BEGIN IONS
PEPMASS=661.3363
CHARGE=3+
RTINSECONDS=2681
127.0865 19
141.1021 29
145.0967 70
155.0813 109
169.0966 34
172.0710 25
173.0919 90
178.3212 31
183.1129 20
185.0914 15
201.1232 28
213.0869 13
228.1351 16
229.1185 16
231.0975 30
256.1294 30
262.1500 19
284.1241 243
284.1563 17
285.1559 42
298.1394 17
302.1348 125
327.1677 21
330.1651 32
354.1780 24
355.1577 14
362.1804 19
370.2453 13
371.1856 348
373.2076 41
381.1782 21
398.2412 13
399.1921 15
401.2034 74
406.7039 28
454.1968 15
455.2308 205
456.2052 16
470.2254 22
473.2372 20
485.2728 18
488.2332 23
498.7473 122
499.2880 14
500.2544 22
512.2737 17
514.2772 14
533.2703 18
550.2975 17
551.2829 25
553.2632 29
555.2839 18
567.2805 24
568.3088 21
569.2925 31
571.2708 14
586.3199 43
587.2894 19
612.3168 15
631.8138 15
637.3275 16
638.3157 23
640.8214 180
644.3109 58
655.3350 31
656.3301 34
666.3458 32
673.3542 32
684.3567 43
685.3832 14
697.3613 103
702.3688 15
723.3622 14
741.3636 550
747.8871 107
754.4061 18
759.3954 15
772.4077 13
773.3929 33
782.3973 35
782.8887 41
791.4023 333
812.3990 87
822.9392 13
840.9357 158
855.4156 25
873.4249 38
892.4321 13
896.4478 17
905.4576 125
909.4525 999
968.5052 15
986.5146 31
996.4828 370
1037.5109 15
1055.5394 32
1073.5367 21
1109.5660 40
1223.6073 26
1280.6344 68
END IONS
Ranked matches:
- ATEVSTLGNLSPAPGSTHSR | confident, 99%
Mods: none
Chemical formula: C82H136N26O31
Calculated mass: 1980.9865 Da
Precursor mass error: +0.3 ppm
Backbone bonds with an ion: 16 of 19
Observed mass: 1980.987 Da
Termini: one end was not made by the enzyme
Residues the ladder does not order: A1-T2, T17-H18, S19-R20
Matched peaks: 141.1021 is int(PA-CO), 145.0967 is a2, 155.0813 is b2-H2O, 169.0966 is int(PA), 172.0710 is int(GN), 173.0919 is b2, 183.1129 is int(LS-H2O), 185.0914 is int(SP), 201.1232 is int(LS), 213.0869 is int(TE-H2O), 228.1351 is int(NL), 229.1185 is int(EV), 231.0975 is int(TE), 256.1294 is int(SPA), 262.1500 is y2, 284.1241 is b3-H2O, 285.1559 is int(LGN), 302.1348 is b3, 330.1651 is int(TEV), 362.1804 is y7-H2O 2+, 371.1856 is y7 2+, 373.2076 is a4, 398.2412 is int(LGNL), 401.2034 is b4, 406.7039 is y8 2+, 455.2308 is y9 2+, 470.2254 is b5-H2O, 488.2332 is b5, 498.7473 is y10 2+, 500.2544 is y4, 555.2839 is y11 2+, 571.2708 is b6-H2O, 587.2894 is y5, 631.8138 is y13-H2O 2+, 640.8214 is y13 2+, 644.3109 is y6, 655.3350 is p-H2O 3+, 684.3567 is b7-H2O, 697.3613 is y14 2+, 702.3688 is b7, 741.3636 is y7, 747.8871 is y15 2+, 759.3954 is b8, 782.3973 is y16-H2O 2+, 782.8887 is y16-NH3 2+, 791.4023 is y16 2+, 812.3990 is y8, 840.9357 is y17 2+, 855.4156 is b9-H2O, 873.4249 is b9, 892.4321 is y9-NH3, 896.4478 is y18-H2O 2+, 905.4576 is y18 2+, 909.4525 is y9, 968.5052 is b10-H2O, 986.5146 is b10, 996.4828 is y10, 1055.5394 is b11-H2O, 1073.5367 is b11, 1109.5660 is y11, 1223.6073 is y12, 1280.6344 is y13

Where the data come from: The study's record names Yarrowia lipolytica and Rhodotorula toruloides. Sample details: strain: IFO0880; material: cells; method: label-free data-dependent acquisition, Orbitrap Fusion Lumos. The digesting enzyme was trypsin. Precursor fragmentation: HCD.